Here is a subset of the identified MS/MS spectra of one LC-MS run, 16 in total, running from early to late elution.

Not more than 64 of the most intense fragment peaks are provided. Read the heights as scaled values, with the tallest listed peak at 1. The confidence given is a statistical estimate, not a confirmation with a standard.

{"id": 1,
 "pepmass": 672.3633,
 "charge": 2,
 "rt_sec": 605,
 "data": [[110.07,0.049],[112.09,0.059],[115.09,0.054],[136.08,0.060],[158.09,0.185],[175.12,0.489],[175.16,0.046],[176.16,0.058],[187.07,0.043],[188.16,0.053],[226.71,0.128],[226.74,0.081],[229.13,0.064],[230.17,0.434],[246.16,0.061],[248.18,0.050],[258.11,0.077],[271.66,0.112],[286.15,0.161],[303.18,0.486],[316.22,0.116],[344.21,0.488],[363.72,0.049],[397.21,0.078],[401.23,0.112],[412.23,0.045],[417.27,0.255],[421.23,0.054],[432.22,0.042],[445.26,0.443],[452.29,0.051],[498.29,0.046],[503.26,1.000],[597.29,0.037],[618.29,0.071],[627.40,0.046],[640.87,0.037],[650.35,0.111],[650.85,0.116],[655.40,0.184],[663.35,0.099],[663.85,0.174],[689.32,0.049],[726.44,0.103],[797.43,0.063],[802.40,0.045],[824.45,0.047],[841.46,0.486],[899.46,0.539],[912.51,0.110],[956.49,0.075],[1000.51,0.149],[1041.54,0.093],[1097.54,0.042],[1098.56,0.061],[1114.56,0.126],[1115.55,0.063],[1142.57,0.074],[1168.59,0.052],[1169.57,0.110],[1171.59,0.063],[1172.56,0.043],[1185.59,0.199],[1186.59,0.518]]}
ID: (tmt)-NTPLADAEGAR - 0.99
Mass error: +5.7 ppm | Species: Arabidopsis thaliana | Order taken from the database: none
Fragment matches:
112.09 → imm R-NH3
158.09 → y1-NH3
175.12 → y1
187.07 → internal AD
229.13 → y2-NH3
230.17 → tag ion
246.16 → y2
258.11 → internal ADA
286.15 → y3-NH3
303.18 → y3
316.22 → a1
344.21 → b1
397.21 → internal PLAD
417.27 → a2
432.22 → y4
445.26 → b2
503.26 → y5
597.29 → internal PLADAE
618.29 → y6
627.40 → a4
655.40 → b4
663.35 → precursor-H2O^2
663.85 → precursor-NH3^2
689.32 → y7
726.44 → b5
802.40 → y8
824.45 → b6-NH3
841.46 → b6
899.46 → y9
912.51 → b7
1000.51 → y10
1041.54 → b8
1098.56 → b9

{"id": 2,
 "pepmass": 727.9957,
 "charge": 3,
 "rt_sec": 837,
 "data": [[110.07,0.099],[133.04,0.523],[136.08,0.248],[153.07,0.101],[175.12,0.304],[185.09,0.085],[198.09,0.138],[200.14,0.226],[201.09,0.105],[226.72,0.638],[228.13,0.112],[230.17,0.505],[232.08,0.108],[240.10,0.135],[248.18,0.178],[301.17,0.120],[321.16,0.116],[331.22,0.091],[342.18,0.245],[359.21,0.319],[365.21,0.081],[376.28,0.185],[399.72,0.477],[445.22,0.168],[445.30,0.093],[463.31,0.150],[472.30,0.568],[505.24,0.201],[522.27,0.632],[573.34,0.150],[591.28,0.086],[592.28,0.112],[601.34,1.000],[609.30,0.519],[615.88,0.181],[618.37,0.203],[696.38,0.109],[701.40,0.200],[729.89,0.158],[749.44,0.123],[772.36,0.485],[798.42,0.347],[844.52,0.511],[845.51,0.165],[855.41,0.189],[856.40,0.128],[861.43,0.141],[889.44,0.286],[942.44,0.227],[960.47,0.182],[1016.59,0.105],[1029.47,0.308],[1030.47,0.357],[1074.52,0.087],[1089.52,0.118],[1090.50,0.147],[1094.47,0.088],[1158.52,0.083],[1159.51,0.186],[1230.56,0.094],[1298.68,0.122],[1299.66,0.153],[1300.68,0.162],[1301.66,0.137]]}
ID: (tmt)-ELEQC(cam)AESSM(ox)YSPSYR - 0.99
Mass error: +4.4 ppm | Order taken from the database: Q4-C5, S8-M10, P13-Y15
Fragment matches:
133.04 → imm C(cam)
136.08 → imm Y
175.12 → y1
185.09 → internal SP
201.09 → internal AE
230.17 → tag ion
232.08 → internal C(cam)A
321.16 → y2-NH3
331.22 → a1
359.21 → b1
472.30 → b2
505.24 → y4-NH3
522.27 → y4
573.34 → a3
592.28 → y5-NH3
601.34 → b3
609.30 → y5
772.36 → y6
855.41 → y7-CH4SO
856.40 → y7-CH4SO M+1
861.43 → a5
889.44 → b5
942.44 → y8-CH4SO
960.47 → b6
1029.47 → y9-CH4SO
1030.47 → y9-CH4SO M+1
1089.52 → b7
1090.50 → b7 M+1
1158.52 → y10-CH4SO

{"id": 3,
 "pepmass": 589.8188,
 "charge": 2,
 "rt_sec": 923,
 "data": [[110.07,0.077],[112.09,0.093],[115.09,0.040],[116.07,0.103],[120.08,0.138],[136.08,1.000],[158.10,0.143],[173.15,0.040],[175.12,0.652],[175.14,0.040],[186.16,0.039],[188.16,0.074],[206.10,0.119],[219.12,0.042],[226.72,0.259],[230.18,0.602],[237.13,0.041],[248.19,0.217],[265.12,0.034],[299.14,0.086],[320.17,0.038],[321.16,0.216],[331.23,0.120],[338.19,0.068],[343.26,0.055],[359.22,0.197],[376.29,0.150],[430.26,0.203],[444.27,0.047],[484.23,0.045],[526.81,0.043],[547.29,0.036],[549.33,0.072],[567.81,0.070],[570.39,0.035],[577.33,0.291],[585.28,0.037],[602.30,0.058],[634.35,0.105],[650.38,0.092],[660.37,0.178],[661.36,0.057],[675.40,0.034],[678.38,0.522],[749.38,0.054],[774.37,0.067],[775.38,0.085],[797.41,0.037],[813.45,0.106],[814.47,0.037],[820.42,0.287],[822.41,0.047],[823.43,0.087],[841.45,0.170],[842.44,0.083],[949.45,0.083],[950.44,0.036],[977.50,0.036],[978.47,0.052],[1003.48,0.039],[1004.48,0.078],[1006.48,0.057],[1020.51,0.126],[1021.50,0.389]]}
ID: (tmt)-EAFTYYR - 0.99
Mass error: +22.0 ppm | Species: Arabidopsis thaliana | Order taken from the database: none
Fragment matches:
112.09 → imm R-NH3
120.08 → imm F
136.08 → imm Y
158.10 → y1-NH3
175.12 → y1
219.12 → internal AF
230.18 → tag ion
237.13 → internal TY-CO
265.12 → internal TY
320.17 → internal AFT
321.16 → y2-NH3
331.23 → a1
338.19 → y2
359.22 → b1
430.26 → b2
484.23 → y3-NH3
577.33 → b3
585.28 → y4-NH3
602.30 → y4
650.38 → a4
660.37 → b4-H2O
661.36 → b4-H2O M+1
678.38 → b4
749.38 → y5
813.45 → a5
820.42 → y6
841.45 → b5
842.44 → b5 M+1

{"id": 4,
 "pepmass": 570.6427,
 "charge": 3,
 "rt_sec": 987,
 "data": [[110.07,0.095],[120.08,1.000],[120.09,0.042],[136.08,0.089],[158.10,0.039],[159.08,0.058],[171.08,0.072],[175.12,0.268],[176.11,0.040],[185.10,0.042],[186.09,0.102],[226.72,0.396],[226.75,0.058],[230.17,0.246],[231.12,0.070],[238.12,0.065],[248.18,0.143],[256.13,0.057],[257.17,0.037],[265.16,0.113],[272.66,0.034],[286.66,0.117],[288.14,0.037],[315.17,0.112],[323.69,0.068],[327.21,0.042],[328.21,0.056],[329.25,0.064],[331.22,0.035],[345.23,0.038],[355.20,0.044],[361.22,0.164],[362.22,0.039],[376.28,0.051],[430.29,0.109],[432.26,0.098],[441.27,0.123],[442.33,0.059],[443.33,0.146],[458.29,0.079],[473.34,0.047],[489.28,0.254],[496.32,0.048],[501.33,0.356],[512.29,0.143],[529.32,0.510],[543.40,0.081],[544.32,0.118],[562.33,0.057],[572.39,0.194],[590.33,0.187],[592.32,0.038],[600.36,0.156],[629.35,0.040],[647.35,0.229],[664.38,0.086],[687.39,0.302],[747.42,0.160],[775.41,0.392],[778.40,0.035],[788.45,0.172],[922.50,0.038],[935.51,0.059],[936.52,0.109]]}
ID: (tmt)-MQTGQFTSAPSAVR - 0.99
Mass error: +17.1 ppm | Order taken from the database: A12-V13
Fragment matches:
120.08 → imm F
158.10 → y1-NH3
159.08 → internal TG
175.12 → y1
185.10 → internal PS
186.09 → internal GQ
230.17 → tag ion
238.12 → internal SAP-H2O
256.13 → internal SAP
257.17 → y2-NH3
265.16 → y5^2
328.21 → y3-NH3
345.23 → y3
355.20 → internal PSAV
361.22 → b1
362.22 → b1 M+1
432.26 → y4
489.28 → b2
512.29 → y5-NH3
529.32 → y5
562.33 → a3
590.33 → b3
600.36 → y6
629.35 → b4-H2O
647.35 → b4
687.39 → y7
747.42 → a5
775.41 → b5
788.45 → y8
935.51 → y9

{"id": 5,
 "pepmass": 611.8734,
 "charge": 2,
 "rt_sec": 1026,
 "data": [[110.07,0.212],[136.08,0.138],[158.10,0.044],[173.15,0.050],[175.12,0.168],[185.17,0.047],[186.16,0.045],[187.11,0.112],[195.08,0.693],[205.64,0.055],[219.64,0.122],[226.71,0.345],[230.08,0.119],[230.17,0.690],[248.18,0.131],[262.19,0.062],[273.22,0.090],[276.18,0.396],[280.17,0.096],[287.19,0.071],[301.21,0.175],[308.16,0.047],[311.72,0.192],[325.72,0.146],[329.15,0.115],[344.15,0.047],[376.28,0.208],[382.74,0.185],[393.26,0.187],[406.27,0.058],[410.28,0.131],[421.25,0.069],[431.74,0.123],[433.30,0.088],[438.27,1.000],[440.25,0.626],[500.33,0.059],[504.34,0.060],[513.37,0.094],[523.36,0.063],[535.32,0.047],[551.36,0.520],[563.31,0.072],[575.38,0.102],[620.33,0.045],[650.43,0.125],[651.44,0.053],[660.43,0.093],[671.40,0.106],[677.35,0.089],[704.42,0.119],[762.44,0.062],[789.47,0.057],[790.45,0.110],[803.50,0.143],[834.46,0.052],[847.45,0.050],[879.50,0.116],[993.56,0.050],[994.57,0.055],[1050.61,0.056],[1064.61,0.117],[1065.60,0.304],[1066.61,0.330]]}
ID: (tmt)-GFEGGIGK(tmt) - 0.90
Mass error: +16.3 ppm | Order taken from the database: none
Fragment matches:
230.17 → tag ion
287.19 → b1
376.28 → y1
406.27 → a2
433.30 → y2
535.32 → a3
563.31 → b3
620.33 → b4
660.43 → y5
677.35 → b5
762.44 → a6
789.47 → y6
790.45 → b6
847.45 → b7

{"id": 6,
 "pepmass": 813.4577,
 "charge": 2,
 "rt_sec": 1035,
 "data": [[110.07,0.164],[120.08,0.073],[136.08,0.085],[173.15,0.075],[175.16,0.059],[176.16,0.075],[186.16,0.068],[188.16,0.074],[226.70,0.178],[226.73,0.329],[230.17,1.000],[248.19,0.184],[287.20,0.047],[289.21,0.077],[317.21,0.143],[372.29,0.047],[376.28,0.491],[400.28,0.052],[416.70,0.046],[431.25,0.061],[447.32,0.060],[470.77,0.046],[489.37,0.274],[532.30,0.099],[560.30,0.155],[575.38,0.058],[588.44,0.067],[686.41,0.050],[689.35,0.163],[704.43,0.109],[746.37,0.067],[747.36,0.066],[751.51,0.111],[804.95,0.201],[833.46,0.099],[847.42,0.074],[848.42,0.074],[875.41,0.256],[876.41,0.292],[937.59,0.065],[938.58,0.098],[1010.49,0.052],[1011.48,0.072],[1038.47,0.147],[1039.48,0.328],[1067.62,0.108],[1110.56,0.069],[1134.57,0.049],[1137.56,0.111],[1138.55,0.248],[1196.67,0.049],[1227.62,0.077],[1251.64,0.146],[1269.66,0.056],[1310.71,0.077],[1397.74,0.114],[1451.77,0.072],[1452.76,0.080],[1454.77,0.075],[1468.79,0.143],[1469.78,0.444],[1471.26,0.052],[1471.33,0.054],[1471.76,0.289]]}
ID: (tmt)-SNEEGEYVLK(tmt) - 0.99
Mass error: +18.1 ppm | Order taken from the database: none
Fragment matches:
136.08 → imm Y
230.17 → tag ion
289.21 → a1
317.21 → b1
376.28 → y1
431.25 → b2
489.37 → y2
532.30 → a3
560.30 → b3
588.44 → y3
689.35 → b4
746.37 → b5
751.51 → y4
804.95 → precursor-NH3^2
847.42 → a6
848.42 → a6 M+1
875.41 → b6
937.59 → y6
1010.49 → a7
1038.47 → b7
1137.56 → b8

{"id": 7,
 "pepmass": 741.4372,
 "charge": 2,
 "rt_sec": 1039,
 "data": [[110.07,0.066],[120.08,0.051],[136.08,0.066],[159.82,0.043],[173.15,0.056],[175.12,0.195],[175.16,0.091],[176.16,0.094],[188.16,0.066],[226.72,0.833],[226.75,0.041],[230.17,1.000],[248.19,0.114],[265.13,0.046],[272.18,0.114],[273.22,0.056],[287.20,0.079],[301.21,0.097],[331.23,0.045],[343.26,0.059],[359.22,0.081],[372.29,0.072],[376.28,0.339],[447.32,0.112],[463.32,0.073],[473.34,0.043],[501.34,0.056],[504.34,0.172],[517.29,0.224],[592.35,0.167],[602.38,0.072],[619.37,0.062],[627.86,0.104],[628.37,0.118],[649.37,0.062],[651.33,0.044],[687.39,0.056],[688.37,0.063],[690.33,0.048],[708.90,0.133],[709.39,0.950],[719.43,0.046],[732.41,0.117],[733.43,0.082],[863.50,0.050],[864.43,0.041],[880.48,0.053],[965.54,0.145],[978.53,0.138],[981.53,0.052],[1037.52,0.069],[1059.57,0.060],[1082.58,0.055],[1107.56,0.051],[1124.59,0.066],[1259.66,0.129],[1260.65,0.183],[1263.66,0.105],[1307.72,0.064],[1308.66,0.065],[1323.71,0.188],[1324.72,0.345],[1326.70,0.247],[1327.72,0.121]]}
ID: (tmt)-GITTFNDQK(tmt) - 0.98
Mass error: +20.7 ppm | Order taken from the database: none
Fragment matches:
120.08 → imm F
230.17 → tag ion
287.20 → b1
372.29 → a2
376.28 → y1
473.34 → a3
501.34 → b3
504.34 → y2
602.38 → b4
619.37 → y3
732.41 → precursor-H2O^2
733.43 → y4
863.50 → b6
880.48 → y5
978.53 → b7
981.53 → y6
1082.58 → y7

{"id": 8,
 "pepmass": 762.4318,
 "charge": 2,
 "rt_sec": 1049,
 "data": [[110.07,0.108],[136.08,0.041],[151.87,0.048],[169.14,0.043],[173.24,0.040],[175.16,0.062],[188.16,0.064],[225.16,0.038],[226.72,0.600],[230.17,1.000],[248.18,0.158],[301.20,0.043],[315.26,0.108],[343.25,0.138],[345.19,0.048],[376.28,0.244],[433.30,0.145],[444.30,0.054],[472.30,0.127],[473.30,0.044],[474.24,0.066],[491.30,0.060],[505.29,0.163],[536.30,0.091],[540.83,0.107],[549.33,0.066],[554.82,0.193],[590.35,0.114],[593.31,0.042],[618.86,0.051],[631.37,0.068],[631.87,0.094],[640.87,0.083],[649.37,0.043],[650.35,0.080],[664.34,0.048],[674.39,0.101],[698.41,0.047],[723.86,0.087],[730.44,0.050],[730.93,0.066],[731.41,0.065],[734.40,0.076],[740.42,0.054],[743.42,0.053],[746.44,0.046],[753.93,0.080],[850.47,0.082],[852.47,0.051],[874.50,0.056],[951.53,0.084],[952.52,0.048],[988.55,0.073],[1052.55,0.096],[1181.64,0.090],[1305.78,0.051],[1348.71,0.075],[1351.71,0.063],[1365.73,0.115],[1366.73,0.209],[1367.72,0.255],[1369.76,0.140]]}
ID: (tmt)-LETTSLNC(cam)K(tmt) - 0.90
Mass error: +3.9 ppm | Order taken from the database: S5-L6
Fragment matches:
230.17 → tag ion
315.26 → a1
343.25 → b1
376.28 → y1
444.30 → a2
472.30 → b2
473.30 → b2 M+1
536.30 → y2
650.35 → y3
674.39 → b4
743.42 → b5-H2O
753.93 → precursor-NH3^2
850.47 → y5
874.50 → b6
951.53 → y6
952.52 → y6 M+1
988.55 → b7
1052.55 → y7
1181.64 → y8

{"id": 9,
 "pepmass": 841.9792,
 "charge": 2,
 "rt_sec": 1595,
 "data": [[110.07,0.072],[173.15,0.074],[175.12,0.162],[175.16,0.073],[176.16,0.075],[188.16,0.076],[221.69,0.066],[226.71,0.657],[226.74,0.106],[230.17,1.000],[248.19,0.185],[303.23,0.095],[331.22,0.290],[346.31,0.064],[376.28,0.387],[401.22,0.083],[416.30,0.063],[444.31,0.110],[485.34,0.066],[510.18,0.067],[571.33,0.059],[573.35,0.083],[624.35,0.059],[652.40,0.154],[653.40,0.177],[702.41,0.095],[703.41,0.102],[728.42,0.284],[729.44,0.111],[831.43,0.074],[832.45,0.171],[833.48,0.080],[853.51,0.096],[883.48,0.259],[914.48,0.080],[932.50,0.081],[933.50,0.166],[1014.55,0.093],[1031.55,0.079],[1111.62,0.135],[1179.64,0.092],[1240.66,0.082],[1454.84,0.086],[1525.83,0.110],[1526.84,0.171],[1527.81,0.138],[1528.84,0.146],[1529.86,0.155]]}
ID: (tmt)-TIEEETVFEK(tmt) - 0.99
Mass error: +15.3 ppm | Species: Arabidopsis thaliana | Order taken from the database: F8-E9
Fragment matches:
230.17 → tag ion
303.23 → a1
331.22 → b1
376.28 → y1
416.30 → a2
444.31 → b2
573.35 → b3
652.40 → y3
702.41 → b4
831.43 → b5
833.48 → precursor-NH3^2
914.48 → b6-H2O
932.50 → b6
1031.55 → b7

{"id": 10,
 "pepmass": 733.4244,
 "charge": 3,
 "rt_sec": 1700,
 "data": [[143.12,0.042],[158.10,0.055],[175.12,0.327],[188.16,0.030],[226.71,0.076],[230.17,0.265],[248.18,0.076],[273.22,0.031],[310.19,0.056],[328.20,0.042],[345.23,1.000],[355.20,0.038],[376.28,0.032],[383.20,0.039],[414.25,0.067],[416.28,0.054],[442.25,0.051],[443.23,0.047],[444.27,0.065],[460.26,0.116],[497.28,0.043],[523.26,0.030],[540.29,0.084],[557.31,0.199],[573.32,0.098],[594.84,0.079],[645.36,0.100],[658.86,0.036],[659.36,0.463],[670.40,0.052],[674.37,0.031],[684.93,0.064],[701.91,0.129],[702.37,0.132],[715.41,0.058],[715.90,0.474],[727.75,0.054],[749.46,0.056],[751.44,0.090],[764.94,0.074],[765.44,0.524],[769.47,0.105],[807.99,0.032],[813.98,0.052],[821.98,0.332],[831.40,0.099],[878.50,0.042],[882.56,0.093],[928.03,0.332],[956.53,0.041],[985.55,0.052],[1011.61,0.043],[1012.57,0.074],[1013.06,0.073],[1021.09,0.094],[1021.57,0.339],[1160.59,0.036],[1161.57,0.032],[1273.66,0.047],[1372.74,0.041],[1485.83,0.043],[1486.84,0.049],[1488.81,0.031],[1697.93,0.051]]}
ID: (tmt)-DVEEEK(tmt)EIVLPNGIR - 0.99
Mass error: +7.0 ppm | Species: Arabidopsis thaliana | Order taken from the database: D1-V2, P11-N12, G13-I14
Fragment matches:
175.12 → y1
230.17 → tag ion
328.20 → y3-NH3
345.23 → y3
416.28 → a2
442.25 → y4-NH3
444.27 → b2
573.32 → b3
594.84 → b6^2
659.36 → b7^2
715.90 → b8^2
727.75 → precursor-NH3^3
765.44 → b9^2
821.98 → b10^2
831.40 → b5

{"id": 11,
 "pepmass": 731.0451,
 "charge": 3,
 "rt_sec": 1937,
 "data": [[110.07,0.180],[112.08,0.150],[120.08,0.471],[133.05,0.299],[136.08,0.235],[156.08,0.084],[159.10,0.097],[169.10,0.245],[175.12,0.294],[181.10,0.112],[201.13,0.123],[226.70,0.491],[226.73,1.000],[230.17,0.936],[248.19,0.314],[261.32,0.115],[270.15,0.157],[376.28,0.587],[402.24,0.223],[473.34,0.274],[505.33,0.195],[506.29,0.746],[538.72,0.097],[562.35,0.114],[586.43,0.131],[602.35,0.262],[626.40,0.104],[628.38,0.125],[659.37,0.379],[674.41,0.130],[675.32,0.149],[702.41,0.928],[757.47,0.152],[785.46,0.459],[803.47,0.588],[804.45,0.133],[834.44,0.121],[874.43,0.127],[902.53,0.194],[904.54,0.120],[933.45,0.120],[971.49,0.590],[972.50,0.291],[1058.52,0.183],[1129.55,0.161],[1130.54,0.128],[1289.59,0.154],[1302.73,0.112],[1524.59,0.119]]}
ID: (tmt)-FEPVTVC(cam)ASPAQWENAR - 0.99
Mass error: +18.4 ppm | Order taken from the database: F1-E2, P3-V4, A11-Q12, W13-A16
Fragment matches:
120.08 → imm F
133.05 → imm C(cam)
159.10 → imm W
175.12 → y1
230.17 → tag ion
506.29 → b2
674.41 → a4
675.32 → y5
702.41 → b4
785.46 → b5-H2O
803.47 → b5
874.43 → y7
902.53 → b6
971.49 → y8
972.50 → y8 M+1
1058.52 → y9
1129.55 → y10
1130.54 → y10 M+1
1289.59 → y11

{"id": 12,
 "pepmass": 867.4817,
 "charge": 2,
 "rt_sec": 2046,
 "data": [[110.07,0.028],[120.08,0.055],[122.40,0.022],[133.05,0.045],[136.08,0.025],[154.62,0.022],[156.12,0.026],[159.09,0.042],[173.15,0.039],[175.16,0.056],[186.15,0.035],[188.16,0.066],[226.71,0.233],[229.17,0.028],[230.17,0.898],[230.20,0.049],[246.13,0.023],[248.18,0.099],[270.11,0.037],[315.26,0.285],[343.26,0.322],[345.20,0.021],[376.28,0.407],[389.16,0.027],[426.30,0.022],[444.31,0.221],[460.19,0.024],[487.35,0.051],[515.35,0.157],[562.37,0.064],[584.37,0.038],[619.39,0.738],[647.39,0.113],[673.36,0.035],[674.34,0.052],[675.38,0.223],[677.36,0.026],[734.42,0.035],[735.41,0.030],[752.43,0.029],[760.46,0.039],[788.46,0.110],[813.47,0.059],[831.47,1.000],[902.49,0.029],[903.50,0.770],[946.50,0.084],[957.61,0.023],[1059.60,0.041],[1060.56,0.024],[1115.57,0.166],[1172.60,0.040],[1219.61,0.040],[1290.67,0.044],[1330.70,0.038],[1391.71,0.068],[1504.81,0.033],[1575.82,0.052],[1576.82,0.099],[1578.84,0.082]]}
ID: (tmt)-ITAC(cam)LDPDGWK(tmt) - 0.99
Mass error: +15.3 ppm | Order taken from the database: none
Fragment matches:
133.05 → imm C(cam)
159.09 → imm W
230.17 → tag ion
270.11 → internal PDG
315.26 → a1
343.26 → b1
376.28 → y1
389.16 → internal C(cam)LD
426.30 → b2-H2O
444.31 → b2
487.35 → a3
515.35 → b3
562.37 → y2
619.39 → y3
647.39 → a4
675.38 → b4
734.42 → y4
735.41 → y4 M+1
760.46 → a5
788.46 → b5
831.47 → y5
903.50 → b6
946.50 → y6
1115.57 → b8
1172.60 → b9
1219.61 → y8
1391.71 → y10

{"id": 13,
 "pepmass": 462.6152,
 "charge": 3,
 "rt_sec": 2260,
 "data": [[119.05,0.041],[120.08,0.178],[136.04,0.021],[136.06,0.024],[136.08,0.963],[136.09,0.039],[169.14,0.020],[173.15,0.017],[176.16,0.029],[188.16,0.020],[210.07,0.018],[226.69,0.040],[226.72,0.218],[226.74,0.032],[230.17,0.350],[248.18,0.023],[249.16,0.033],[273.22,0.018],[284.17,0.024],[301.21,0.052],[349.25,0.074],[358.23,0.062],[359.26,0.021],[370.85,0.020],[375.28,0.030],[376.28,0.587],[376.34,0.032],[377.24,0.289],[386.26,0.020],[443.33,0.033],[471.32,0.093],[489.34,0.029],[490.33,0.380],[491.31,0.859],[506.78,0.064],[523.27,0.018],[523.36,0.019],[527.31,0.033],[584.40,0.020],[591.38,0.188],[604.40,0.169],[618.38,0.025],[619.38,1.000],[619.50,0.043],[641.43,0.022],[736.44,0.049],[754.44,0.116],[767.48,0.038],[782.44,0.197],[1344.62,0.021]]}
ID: (tmt)-FLEYLDK(tmt) - 0.99
Mass error: +16.6 ppm | Order taken from the database: F1-L2
Fragment matches:
120.08 → imm F
136.08 → imm Y
230.17 → tag ion
349.25 → a1
359.26 → y1-NH3
376.28 → y1
490.33 → b2
491.31 → y2
591.38 → a3
604.40 → y3
619.38 → b3
754.44 → a4
782.44 → b4

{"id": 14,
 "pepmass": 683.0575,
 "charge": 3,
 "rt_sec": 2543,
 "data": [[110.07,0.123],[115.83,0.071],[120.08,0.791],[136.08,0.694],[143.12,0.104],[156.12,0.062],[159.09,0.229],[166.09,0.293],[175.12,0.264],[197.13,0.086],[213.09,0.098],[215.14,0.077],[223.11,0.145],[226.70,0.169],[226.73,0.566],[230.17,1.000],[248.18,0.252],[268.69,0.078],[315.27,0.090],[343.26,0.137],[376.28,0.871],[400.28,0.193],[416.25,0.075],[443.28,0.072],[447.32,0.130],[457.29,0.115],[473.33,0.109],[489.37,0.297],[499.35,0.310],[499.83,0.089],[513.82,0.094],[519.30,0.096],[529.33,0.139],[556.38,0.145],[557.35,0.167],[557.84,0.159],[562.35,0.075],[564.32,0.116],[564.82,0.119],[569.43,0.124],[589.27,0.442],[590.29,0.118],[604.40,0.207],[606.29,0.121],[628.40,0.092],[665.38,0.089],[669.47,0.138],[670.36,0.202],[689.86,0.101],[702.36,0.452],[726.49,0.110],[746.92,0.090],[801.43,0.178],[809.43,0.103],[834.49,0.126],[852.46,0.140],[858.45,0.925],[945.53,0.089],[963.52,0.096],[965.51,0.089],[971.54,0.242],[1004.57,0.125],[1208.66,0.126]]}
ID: (tmt)-EDDIVGILETEDIK(tmt) - 0.99
Mass error: +18.0 ppm | Species: Arabidopsis thaliana | Order taken from the database: E1-D3, L8-E9, T10-E11
Fragment matches:
230.17 → tag ion
376.28 → y1
489.37 → y2
589.27 → b3
604.40 → y3
702.36 → b4
801.43 → b5
834.49 → y5
858.45 → b6
945.53 → y6-H2O
971.54 → b7

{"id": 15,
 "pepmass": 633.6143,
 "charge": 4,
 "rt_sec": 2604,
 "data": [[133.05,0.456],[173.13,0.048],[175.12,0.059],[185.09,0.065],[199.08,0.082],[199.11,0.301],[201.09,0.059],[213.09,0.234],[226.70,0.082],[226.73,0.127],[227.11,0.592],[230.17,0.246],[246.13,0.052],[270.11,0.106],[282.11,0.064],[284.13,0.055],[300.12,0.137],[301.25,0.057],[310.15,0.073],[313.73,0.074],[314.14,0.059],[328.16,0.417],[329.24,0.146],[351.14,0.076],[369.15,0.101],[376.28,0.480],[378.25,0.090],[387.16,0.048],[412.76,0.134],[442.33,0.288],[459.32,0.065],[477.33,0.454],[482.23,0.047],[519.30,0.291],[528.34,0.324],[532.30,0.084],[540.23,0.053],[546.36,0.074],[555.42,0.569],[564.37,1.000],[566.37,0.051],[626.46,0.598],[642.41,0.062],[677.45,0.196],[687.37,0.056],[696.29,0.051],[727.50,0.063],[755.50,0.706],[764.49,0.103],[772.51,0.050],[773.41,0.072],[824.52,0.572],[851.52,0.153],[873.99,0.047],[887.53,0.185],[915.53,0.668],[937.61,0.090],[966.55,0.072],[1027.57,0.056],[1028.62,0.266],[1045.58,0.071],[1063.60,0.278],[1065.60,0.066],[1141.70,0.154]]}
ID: (tmt)-VILAEC(cam)ILPETPDSSLSTK(tmt) - 0.99
Mass error: +12.3 ppm | Order taken from the database: P9-T11
Fragment matches:
133.05 → imm C(cam)
185.09 → internal PD-CO
199.11 → internal TP
201.09 → internal AE
213.09 → internal PD
227.11 → internal PE
230.17 → tag ion
282.11 → internal PDS-H2O
300.12 → internal PDS
301.25 → a1
310.15 → internal PET-H2O
314.14 → internal TPD
328.16 → internal PET
329.24 → b1
376.28 → y1
387.16 → internal PDSS
442.33 → b2
459.32 → y2-H2O
477.33 → y2
532.30 → y8^2
540.23 → internal PETPD
546.36 → y3-H2O
555.42 → b3
564.37 → y3
626.46 → b4
677.45 → y4
687.37 → y11-NH3^2
727.50 → a5
755.50 → b5
764.49 → y5
851.52 → y6
887.53 → a6
915.53 → b6
966.55 → y7
1028.62 → b7
1063.60 → y8
1141.70 → b8

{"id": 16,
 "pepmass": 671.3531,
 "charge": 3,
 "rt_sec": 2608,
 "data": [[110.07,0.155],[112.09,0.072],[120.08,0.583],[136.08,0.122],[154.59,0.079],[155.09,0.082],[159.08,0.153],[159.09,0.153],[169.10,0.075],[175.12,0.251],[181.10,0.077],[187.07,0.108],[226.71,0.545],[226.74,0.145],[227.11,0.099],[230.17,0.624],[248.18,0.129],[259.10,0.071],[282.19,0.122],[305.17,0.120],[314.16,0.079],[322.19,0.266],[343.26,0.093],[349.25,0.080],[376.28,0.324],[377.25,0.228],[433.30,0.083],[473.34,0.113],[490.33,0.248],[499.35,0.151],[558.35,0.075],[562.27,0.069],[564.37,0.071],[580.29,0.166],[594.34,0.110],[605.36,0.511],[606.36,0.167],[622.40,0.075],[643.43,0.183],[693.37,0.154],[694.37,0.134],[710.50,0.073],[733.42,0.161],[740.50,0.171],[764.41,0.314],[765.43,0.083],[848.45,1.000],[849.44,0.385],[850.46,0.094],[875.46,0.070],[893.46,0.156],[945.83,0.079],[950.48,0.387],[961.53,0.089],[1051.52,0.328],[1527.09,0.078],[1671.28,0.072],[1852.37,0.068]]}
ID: (tmt)-FLDQDLTGEALEEFR - 0.90; (tmt)-FIDQDITGEALEEFR - 0.10
The sequence fits with Ile and with Leu.
Mass error: +13.6 ppm | Order taken from the database: none
Fragment matches under the best match:
112.09 → imm R-NH3
120.08 → imm F
159.08 → internal TG
175.12 → y1
187.07 → internal GE
230.17 → tag ion
259.10 → internal EE
305.17 → y2-NH3
322.19 → y2
349.25 → a1
377.25 → b1
490.33 → b2
562.27 → y4-H2O
580.29 → y4
605.36 → b3
606.36 → b3 M+1
693.37 → y5
733.42 → b4
764.41 → y6
848.45 → b5
849.44 → b5 M+1
893.46 → y7
950.48 → y8
961.53 → b6
1051.52 → y9

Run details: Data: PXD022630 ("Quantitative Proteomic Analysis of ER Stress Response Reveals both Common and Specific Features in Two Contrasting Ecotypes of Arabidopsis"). The analysed material came from Arabidopsis thaliana. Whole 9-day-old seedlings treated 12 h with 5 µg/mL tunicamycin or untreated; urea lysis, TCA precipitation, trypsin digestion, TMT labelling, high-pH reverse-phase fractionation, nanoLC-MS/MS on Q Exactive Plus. Proteolytic enzyme: trypsin. Fragmentation used: HCD.